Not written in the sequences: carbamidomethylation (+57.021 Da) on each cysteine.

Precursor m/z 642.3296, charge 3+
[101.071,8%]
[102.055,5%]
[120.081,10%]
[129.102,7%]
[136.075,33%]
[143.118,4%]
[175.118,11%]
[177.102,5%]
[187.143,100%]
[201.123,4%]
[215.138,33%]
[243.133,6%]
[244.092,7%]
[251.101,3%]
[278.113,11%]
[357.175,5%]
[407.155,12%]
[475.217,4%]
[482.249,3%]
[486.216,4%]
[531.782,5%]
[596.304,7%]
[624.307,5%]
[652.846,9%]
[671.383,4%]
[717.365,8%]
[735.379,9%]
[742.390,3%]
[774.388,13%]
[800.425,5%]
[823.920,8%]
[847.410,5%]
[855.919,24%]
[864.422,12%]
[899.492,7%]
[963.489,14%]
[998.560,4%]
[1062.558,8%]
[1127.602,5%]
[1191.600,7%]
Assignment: TLYNELEVVEGM(+15.99)KLDR
Probability correct: 99%
Mods: oxidation on M12 | Theoretical neutral mass: 1923.9612 Da | Precursor error: +3.0 ppm | Backbone bonds with an ion: 10 of 15 | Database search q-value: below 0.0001 | Measured neutral mass: 1923.967 Da | Stretches of unproven order: T1-L2, G11-D15
Peak identities: 102.055 = immonium E, 136.075 = immonium Y, 175.118 = y1, 187.143 = a2, 215.138 = b2, 243.133 = int. EL, 244.092 = int. NE, 278.113 = int. YN, 357.175 = int. NEL, 407.155 = int. YNE, 475.217 = b4-NH3, 482.249 = y8²⁺, 486.216 = int. NELE, 531.782 = y9²⁺, 596.304 = y10²⁺, 652.846 = y11²⁺, 671.383 = y6-CH4SO, 717.365 = y12²⁺, 735.379 = y6, 742.390 = y13-CH4SO²⁺, 774.388 = y13²⁺, 800.425 = y7-CH4SO, 823.920 = y14-CH4SO²⁺, 855.919 = y14²⁺, 864.422 = y7, 899.492 = y8-CH4SO, 963.489 = y8, 998.560 = y9-CH4SO, 1062.558 = y9, 1127.602 = y10-CH4SO, 1191.600 = y10

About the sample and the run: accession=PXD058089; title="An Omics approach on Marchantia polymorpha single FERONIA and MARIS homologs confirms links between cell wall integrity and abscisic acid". The sample material stems from Marchantia polymorpha. The sample: run type: fraction series; material: thallus with rhizoids; pooled conditions: Tak-1, Tak-2, Mpfer-1, Mpmri-1; extract: strong cation exchange fractionation; fraction: SCX fraction 8. The proteins were cleaved with trypsin. Instrument and fragmentation method: Q Exactive Plus, HCD.